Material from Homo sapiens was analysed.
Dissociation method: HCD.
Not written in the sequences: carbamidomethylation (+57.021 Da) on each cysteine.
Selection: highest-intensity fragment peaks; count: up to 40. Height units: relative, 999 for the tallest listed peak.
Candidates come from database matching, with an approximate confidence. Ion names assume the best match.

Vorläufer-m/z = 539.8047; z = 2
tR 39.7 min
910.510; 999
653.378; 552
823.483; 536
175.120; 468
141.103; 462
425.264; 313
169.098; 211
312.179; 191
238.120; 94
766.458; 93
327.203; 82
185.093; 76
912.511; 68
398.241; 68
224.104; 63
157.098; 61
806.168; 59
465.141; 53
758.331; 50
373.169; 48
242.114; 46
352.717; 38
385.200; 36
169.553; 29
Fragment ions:
175.120: y(1)+
312.179: y(2)+
425.264: y(3)+
653.378: y(5)+
766.458: y(6)+
823.483: y(7)+
910.510: y(8)+
169.098: b(2)+
238.120: b(3)-H2O+
141.103: a(2)+
157.098: internal PS-CO
185.093: internal PS
224.104: internal PSG-H2O
242.114: internal PSG
Call: APSGLDLLHR (confidence 99%)
Calculated monoisotopic mass: 1077.5931 Da
From protein: Zinc transporter ZIP5 (SLC39A5, Q6ZMH5)
Position in protein: 133-142
Measured neutral mass: 1077.595 Da
Order taken from the database: A1-P2, D6-L7